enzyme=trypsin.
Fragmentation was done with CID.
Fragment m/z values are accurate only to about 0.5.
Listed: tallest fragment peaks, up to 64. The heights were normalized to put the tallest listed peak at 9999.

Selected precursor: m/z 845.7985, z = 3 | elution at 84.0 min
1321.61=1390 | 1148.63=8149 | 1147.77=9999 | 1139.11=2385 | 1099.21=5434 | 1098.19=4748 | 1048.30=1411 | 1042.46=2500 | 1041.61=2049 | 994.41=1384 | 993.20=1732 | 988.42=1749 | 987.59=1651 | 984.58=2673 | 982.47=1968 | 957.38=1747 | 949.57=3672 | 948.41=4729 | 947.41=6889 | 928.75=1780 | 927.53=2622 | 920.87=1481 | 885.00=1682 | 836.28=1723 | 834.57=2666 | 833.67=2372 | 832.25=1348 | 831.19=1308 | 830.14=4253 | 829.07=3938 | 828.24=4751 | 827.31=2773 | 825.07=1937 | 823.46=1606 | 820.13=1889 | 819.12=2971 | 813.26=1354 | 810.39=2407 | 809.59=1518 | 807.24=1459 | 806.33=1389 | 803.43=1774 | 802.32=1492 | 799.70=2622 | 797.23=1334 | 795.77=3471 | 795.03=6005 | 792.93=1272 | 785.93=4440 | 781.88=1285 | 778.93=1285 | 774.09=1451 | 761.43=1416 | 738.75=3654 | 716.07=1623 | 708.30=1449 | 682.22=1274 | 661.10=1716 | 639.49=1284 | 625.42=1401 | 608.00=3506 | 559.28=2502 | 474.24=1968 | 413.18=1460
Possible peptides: {"LQVLDLSSNHLTGPIPDFLSQIK": "90%"}
PTMs: none | Molecular formula: C115H187N29O35 | Precursor error: -0.3 ppm | Share of listed intensity explained: 34% | Bonds covered: 7 of 22 | Precursor neutral mass: 2534.374 Da | Order not shown by the fragments: L1-Q2, D5-L6, S7-T12, G13-P14, P16-K23
Ions assigned: {"y8++": 474.24, "y11++": 608.00, "b6": 682.22, "b14++": 738.75, "b15-H2O++": 785.93, "b15++": 795.03, "b16-H2O++": 834.57, "y17++": 927.53, "y8": 947.41, "y8 iso1": 948.41, "y19++": 1041.61, "y20++": 1098.19, "y21++": 1147.77, "b12": 1321.61}